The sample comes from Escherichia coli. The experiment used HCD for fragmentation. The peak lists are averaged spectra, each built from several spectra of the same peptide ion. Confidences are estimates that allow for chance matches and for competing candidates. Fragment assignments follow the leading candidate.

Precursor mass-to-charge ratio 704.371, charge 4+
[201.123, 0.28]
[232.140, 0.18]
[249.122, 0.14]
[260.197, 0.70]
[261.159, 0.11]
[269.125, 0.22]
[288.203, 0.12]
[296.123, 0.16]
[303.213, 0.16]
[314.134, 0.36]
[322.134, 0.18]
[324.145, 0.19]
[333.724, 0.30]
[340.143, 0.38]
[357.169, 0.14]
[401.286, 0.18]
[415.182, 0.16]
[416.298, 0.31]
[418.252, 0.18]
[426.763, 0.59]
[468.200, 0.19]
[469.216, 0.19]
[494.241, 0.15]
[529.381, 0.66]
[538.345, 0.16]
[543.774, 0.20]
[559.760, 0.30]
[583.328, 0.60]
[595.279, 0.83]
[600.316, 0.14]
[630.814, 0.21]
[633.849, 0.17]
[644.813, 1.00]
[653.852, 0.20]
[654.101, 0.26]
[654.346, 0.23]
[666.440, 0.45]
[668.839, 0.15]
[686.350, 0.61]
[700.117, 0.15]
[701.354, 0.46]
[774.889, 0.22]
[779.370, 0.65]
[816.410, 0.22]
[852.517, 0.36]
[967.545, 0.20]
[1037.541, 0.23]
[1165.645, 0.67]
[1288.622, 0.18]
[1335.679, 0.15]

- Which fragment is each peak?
  249.122 int FT
261.159 int IF
296.123 int PTD-H2O
303.213 y2
314.134 int PTD
322.134 b3-H2O
324.145 int WH
333.724 y5++
340.143 b3
415.182 int TPTD
416.298 y3
418.252 y6-NH3++
426.763 y6++
468.200 b4
529.381 y4
559.760 b9++
583.328 y9++
595.279 b10++
633.849 y10++
644.813 b11++
653.852 y21++++
654.101 y21++++ isotope
654.346 y21++++ 2nd isotope
666.440 y5
700.117 precursor-NH3++++
701.354 b12++
774.889 b13++
816.410 b14-H2O++
852.517 y6
967.545 y7
1165.645 y9
1288.622 b11

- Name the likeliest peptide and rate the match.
  MAHQHDRLEAVIFTPTDWHLLRK
How sure: 99%